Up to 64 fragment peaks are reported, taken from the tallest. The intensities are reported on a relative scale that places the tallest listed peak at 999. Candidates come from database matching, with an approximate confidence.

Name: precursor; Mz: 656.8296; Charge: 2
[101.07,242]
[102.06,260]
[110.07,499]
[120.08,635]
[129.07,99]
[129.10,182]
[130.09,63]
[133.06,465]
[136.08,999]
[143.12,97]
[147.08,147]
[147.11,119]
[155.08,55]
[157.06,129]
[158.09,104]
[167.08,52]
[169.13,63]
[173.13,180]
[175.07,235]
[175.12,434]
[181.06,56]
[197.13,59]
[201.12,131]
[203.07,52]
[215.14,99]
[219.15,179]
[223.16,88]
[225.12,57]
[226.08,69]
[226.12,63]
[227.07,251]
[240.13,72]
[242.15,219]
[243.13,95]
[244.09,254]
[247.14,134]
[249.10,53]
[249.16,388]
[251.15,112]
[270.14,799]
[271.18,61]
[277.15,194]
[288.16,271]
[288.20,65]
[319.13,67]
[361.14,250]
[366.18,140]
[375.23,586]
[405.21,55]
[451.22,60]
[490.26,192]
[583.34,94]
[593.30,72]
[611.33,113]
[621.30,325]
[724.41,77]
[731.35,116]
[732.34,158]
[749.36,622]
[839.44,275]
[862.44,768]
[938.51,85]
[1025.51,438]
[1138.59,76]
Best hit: SSLYLQMDSLR, probability 0.99
Monoisotopic mass: 1311.6493 Da; Precursor mass error: -3.5 ppm; Bonds covered: 9 of 10; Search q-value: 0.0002; Neutral mass: 1311.645 Da
Assigned peaks: y1 175.12 | y2 288.20 | y3 375.23 | y4 490.26 | y5 621.30 | y6 749.36 | y7 862.44 | y8 1025.51 | y9 1138.59 | b2 175.07 | b3 288.16 | b4 451.22 | y1-17 158.09 | y2-17 271.18 | y6-18 731.35 | y6-17 732.34 | y6-18(2+) 366.18 | b2-18 157.06 | b3-18 270.14 | a2 147.08 | int SL-28 173.13 | int SL 201.12 | int DS 203.07 | int LQ 242.15 | int LY-28 249.16 | int LY 277.15 | int YLQ 405.21 | Q immonium 101.07 | Y immonium 136.08

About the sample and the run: Sample source (organism): Rattus norvegicus. Sample conditions: method: nanoLC-MS/MS, data-dependent acquisition, label-free. Protease for the digest: trypsin.